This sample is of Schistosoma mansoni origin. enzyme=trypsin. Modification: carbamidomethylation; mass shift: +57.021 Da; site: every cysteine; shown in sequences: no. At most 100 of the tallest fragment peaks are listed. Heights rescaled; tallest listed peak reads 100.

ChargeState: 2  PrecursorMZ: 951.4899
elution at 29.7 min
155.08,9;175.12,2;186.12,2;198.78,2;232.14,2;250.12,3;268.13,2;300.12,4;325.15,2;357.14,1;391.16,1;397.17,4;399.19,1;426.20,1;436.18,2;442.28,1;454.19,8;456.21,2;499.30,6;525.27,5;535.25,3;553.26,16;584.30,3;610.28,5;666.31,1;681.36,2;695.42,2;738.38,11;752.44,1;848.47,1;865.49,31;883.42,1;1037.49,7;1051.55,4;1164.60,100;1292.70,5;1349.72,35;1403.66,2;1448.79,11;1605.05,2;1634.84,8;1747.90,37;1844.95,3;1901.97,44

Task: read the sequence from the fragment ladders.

Given a precursor m/z of 951.4899 and a charge of 2+, the neutral mass equals 1900.965 Da.

y series read C-terminus first; origin at water plus a proton (19.018):
y1 175.12: +156.10 = R
y2 232.14: +57.02 = G
y4 442.28: +210.14 = maybe L/I + P; order not shown
y5 499.30: +57.02 = G
y7 695.42: +196.12 = maybe P + V; order not shown
y8 752.44: +57.02 = G
y9 865.49: +113.05 = P(+15.99)
y(n) 1051.55: +186.06 = maybe W, or A + D, or E + G; order not shown
y(n) 1164.60: +113.05 = P(+15.99)
y(n) 1292.70: +128.10 = K
y(n) 1349.72: +57.02 = G
y(n) 1448.79: +99.07 = V
y(n) 1634.84: +186.05 = maybe A + D, or E + G; order not shown
y(n) 1747.90: +113.06 = P(+15.99)
y(n) 1844.95: +97.05 = P
Delta (MH+ - last y): 57.02 = G

b series from the N-terminal end, starting value H+ (1.007):
b2 155.08: +154.07 = maybe G + P; order not shown
b3 268.13: +113.05 = P(+15.99)
b4 325.15: +57.02 = G
b5 454.19: +129.04 = E
b6 553.26: +99.07 = V
b7 610.28: +57.02 = G
b8 738.38: +128.10 = K
b(n) 1037.49: +299.11 = a gap of unknown composition

From these steps alone: GPP[Oxidation]GEVGKP[Oxidation][gap 186.06]P[Oxidation]G[gap 196.12]G[gap 210.14]GR.

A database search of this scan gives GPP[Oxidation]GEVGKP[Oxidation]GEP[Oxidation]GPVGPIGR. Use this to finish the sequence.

GE accounts for the 186.06 gap (calc. 186.064).
PV accounts for the 196.12 gap (calc. 196.121).
PI accounts for the 210.14 gap (calc. 210.137).
Total: 1900.964 Da calculated, 1900.965 Da from the precursor.

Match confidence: 90%
Assignments: y1 at 175.12 | y2 at 232.14 | y4 at 442.28 | y5 at 499.30 | y7 at 695.42 | y8 at 752.44 | y9 at 865.49 | y11 at 1051.55 | y12 at 1164.60 | y13 at 1292.70 | y14 at 1349.72 | y15 at 1448.79 | y17 at 1634.84 | y18 at 1747.90 | y19 at 1844.95 | b2 at 155.08 | b3 at 268.13 | b4 at 325.15 | b5 at 454.19 | b6 at 553.26 | b7 at 610.28 | b8 at 738.38 | b11 at 1037.49 | y9-NH3 at 848.47 | b3-H2O at 250.12 | b5-H2O at 436.18 | b6-H2O at 535.25 | a5 at 426.20 | a6 at 525.27 | parent at 1901.97 | int. GK at 186.12 | int. P[Oxidation]GE at 300.12 | int. GEP[Oxidation]G at 357.14 | int. PP[Oxidation]GE at 397.17 | int. P[Oxidation]GEV at 399.19 | int. P[Oxidation]GEVG at 456.21 | int. P[Oxidation]GEVGK at 584.30